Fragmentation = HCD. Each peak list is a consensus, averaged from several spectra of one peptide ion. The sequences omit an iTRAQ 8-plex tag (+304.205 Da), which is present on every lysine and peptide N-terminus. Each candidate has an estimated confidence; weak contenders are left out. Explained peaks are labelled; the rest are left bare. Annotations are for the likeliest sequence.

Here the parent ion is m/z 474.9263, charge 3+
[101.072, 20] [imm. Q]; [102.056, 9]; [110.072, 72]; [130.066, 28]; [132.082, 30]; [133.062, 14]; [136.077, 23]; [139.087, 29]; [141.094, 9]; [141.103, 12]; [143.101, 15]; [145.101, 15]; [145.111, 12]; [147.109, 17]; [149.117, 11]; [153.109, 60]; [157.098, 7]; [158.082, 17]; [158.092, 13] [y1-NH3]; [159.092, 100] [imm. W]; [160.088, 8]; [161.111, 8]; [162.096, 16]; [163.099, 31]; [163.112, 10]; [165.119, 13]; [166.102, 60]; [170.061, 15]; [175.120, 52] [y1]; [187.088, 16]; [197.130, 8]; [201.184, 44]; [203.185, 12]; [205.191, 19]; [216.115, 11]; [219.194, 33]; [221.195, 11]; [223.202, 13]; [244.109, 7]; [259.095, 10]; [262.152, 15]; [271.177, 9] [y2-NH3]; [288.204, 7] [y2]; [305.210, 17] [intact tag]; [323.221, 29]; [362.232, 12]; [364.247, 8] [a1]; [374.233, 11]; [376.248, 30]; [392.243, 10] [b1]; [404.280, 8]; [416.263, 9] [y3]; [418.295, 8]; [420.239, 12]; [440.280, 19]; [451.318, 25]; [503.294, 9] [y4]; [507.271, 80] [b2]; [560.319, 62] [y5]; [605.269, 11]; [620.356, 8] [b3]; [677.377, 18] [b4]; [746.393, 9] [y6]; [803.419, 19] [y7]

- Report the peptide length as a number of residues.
  The peptide is 10 residues long.

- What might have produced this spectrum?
  SDIGWGSQIR [99%]

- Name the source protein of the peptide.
  Peptide chain release factor RF2 (prfB, P07012), residues 315 to 324.